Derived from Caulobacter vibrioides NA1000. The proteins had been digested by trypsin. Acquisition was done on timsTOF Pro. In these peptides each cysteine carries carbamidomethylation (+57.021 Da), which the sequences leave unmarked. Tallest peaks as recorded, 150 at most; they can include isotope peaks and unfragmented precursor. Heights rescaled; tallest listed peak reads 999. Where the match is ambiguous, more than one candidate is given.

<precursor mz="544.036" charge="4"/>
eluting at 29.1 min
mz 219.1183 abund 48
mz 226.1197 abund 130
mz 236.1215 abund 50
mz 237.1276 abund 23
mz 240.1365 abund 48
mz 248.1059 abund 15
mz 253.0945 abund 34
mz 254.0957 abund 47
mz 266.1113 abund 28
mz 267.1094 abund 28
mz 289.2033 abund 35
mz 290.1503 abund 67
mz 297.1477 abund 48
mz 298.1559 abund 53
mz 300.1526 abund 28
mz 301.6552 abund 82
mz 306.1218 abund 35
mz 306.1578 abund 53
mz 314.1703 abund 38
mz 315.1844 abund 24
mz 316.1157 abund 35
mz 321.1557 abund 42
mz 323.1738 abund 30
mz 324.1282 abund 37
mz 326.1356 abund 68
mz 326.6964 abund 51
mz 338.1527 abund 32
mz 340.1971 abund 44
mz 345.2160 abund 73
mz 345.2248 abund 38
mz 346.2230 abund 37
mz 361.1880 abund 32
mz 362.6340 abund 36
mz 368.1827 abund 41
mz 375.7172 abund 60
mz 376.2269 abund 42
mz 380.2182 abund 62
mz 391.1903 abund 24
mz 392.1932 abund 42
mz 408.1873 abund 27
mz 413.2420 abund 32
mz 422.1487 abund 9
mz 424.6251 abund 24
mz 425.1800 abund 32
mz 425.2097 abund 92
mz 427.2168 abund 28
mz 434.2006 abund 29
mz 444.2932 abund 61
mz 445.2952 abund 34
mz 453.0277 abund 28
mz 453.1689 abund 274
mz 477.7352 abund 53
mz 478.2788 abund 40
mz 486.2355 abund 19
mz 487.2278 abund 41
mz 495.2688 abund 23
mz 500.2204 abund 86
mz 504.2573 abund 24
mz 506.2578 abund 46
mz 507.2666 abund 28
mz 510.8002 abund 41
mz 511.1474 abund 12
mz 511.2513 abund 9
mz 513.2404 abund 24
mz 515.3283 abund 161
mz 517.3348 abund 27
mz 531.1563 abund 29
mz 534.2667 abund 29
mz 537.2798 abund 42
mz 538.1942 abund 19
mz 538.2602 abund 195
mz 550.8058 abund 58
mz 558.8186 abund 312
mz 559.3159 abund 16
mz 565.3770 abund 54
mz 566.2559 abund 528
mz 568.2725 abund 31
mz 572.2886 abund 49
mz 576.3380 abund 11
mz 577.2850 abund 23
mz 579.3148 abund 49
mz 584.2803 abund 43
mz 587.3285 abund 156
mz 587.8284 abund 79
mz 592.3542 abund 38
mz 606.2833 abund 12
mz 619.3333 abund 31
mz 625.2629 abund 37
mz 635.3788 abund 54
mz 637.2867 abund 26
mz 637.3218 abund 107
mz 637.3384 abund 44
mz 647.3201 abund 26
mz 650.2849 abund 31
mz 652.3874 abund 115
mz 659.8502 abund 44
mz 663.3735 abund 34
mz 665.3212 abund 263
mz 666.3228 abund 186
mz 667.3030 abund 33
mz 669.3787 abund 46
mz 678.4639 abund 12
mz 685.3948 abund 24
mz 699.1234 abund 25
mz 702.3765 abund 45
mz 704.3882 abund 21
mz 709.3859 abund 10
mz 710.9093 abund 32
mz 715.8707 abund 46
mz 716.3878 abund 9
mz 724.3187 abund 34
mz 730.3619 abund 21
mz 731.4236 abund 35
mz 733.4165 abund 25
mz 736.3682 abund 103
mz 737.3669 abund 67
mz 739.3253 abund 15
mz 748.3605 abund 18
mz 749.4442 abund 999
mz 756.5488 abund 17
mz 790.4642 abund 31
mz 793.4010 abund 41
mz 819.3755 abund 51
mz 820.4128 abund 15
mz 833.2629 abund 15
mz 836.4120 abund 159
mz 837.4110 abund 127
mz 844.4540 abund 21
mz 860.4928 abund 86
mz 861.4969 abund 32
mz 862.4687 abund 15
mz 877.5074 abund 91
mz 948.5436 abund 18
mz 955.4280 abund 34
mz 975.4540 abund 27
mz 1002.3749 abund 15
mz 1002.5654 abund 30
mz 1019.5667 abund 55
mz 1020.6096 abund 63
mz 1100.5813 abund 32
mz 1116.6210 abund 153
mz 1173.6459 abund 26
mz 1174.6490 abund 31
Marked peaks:
mz,ion
226.1197,int QP
253.0945,b2
306.1218,b3-H2O
306.1578,int PHA
314.1703,int AEI
316.1157,int DAE
324.1282,b3
326.6964,y6++
345.2248,y3
413.2420,int AEIV
425.1800,a4
444.2932,y4
445.2952,y4 isotope
453.1689,b4
515.3283,y5
538.2602,a5
558.8186,y11++
559.3159,y11++ isotope
566.2559,b5
577.2850,b17+++
587.3285,y12++
587.8284,y12++ isotope
647.3201,b6-H2O
652.3874,y6
665.3212,b6
666.3228,b6 isotope
736.3682,b7
737.3669,b7 isotope
749.4442,y7
877.5074,y8
948.5436,y9
1002.5654,y10-NH3
1019.5667,y10
1116.6210,y11
1173.6459,y12
1174.6490,y12 isotope
Suggested sequence: HDAEIVATYGPAAQPHAVAVR
Match probability: 0.99
Modified residues: none; Formula: C96H149N29O29; Calculated mass: 2172.1076 Da; Matched intensity: 52%; Source protein: GT1 family glyscosyl transferase (CCNA_01055, A0A0H3C5D1); Location: 123-143; Protein's organism: Caulobacter vibrioides; Precursor neutral mass: 2172.115 Da; Order taken from the database: H1-D2, T8-Y9, A19-R21